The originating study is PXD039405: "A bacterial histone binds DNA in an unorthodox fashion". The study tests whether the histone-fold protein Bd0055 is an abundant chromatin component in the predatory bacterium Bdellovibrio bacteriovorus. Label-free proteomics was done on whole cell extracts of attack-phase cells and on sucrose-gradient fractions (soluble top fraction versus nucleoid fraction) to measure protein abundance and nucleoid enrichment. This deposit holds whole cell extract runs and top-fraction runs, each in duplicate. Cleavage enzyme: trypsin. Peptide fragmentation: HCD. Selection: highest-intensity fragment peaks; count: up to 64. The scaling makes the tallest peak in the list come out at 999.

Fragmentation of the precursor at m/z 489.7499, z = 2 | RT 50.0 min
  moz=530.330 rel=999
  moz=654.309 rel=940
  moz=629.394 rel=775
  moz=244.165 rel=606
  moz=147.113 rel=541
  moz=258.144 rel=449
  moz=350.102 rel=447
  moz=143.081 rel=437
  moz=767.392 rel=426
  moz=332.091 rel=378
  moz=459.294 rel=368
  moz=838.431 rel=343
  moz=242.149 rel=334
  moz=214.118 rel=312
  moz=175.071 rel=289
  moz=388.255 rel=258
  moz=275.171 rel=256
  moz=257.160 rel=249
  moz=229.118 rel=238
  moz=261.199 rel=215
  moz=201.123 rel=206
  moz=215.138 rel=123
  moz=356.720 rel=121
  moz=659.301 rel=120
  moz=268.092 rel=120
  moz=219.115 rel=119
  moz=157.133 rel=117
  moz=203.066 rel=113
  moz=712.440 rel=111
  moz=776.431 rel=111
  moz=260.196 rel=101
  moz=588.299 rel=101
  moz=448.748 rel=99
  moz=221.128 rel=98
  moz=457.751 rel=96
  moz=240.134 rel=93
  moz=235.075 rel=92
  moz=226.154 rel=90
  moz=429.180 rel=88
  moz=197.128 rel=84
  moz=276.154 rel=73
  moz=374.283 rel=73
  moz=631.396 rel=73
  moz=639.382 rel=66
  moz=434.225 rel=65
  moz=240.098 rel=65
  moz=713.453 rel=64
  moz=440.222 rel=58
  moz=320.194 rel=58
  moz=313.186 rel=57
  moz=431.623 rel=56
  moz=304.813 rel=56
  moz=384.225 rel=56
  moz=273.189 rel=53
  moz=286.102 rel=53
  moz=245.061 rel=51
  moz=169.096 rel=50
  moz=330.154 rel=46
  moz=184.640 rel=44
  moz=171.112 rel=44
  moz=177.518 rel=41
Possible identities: {"DSM[Oxidation]VAALQK": "99%"}
Elemental formula: C40H71N11O15S
Error: +0.1 ppm
Backbone bonds with an ion: 7 of 8
From protein: Protease HtpX homolog (htpX, Q6MNG9)
Protein positions: 239-247
Peak annotations: 143.081: internal-AA; 147.113: y1; 171.112: internal-VA; 175.071: a2; 203.066: b2; 235.075: internal-SM[Oxidation]; 242.149: internal-LQ; 257.160: y2-H2O; 258.144: y2-NH3; 275.171: y2; 286.102: b3-CH4SO; 313.186: internal-ALQ; 332.091: b3-H2O; 350.102: b3; 384.225: internal-AALQ; 388.255: y3; 457.751: parent-CH4SO(2+); 459.294: y4; 530.330: y5; 629.394: y6; 776.431: y7